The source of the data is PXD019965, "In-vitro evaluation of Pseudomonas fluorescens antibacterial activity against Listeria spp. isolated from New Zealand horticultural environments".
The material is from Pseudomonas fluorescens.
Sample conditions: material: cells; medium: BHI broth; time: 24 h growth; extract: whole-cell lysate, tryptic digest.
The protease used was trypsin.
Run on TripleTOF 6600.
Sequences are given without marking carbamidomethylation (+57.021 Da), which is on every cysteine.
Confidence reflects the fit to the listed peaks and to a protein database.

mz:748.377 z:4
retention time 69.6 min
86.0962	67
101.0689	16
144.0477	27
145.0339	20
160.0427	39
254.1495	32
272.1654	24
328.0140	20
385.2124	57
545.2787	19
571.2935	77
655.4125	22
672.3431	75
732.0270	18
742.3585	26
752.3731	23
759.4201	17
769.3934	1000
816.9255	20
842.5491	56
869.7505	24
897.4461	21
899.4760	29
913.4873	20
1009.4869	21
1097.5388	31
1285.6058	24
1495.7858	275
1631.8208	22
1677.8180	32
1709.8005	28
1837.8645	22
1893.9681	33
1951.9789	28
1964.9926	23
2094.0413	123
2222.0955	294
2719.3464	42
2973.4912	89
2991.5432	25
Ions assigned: 571.29 [y5]; 672.34 [y6 +T]; 769.39 [y7 +P]; 897.45 [y8 +Q]; 1097.54 [y10 +AE]; 1285.61 [y12 +GM]; 272.17 [b3 +ASI]; 545.28 [b5 +IC]; 1893.97 [b17]; 1964.99 [b18 +A]; 2094.04 [b19 +E]; 2222.10 [b20 +Q]; 2719.35 [b25]; 1009.49 [y9-NH3]; 254.15 [b3-H2O]; 752.37 [b7-H2O]; 86.10 [Imm-L/I]
Putative peptide: ASIICPQEKVEISHLGMAEQPTNNAPR (0.90)
Formula: C126H208N38O42S2; Calculated mass: 2989.4750 Da; Matched intensity: 67%; Observed mass: 2989.479 Da; Residues the ladder does not order: A1-I3, I4-C5, P6-L15, G16-M17, N23-A25, P26-R27